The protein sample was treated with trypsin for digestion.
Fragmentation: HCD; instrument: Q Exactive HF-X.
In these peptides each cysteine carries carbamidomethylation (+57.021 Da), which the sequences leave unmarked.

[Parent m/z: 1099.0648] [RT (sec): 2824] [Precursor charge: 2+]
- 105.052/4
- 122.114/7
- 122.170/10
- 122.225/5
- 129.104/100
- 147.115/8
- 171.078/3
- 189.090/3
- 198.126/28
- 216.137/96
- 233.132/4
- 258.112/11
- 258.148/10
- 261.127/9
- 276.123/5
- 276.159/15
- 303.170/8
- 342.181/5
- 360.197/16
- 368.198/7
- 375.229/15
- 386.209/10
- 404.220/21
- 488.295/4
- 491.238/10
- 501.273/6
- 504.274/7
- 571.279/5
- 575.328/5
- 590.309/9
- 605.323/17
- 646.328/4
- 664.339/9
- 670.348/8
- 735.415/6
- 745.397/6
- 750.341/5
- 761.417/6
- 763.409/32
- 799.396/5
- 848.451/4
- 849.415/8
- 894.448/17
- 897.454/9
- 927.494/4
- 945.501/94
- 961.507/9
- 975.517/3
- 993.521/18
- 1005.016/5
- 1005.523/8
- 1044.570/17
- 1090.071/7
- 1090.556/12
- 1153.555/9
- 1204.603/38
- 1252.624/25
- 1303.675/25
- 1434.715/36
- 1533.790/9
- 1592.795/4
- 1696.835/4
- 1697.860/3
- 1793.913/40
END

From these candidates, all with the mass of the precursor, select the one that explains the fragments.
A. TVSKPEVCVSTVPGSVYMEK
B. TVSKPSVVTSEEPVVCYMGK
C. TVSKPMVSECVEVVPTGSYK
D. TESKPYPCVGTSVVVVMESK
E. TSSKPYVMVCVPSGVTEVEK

(E)
Ion types: b and y; matched: 2 for A, 2 for B, 1 for C, 1 for D and 28 for E.

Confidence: secure, 99%
Ions assigned: y1-H2O = 129.104; y1 = 147.115; b2-H2O = 171.078; b2 = 189.090; SK-H2O internal = 198.126; SK internal = 216.137; PY-CO internal = 233.132; b3-H2O = 258.112; y2-H2O = 258.148; PY internal = 261.127; b3 = 276.123; y2 = 276.159; SSK internal = 303.170; PYV internal = 360.197; y3 = 375.229; b4-H2O = 386.209; b4 = 404.220; KPYV internal = 488.295; PYVM internal = 491.238; b5 = 501.273; y4 = 504.274; PSGVTE internal = 571.279; PYVMV internal = 590.309; y5 = 605.323; b6-H2O = 646.328; b6 = 664.339; a7 = 735.415; b7-H2O = 745.397; PYVMVC internal = 750.341; y7 = 761.417; b7 = 763.409; y8 = 848.451; b8 = 894.448; y16^2+ = 897.454; y9-H2O = 927.494; y9 = 945.501; y17^2+ = 961.507; b9-H2O = 975.517; b9 = 993.521; y18^2+ = 1005.016; y18^2+ 13C = 1005.523; y10 = 1044.570; precursor-NH3^2+ = 1090.556; b10 = 1153.555; y11 = 1204.603; b11 = 1252.624; y12 = 1303.675; y13 = 1434.715; y14 = 1533.790; b15 = 1592.795; y16 = 1793.913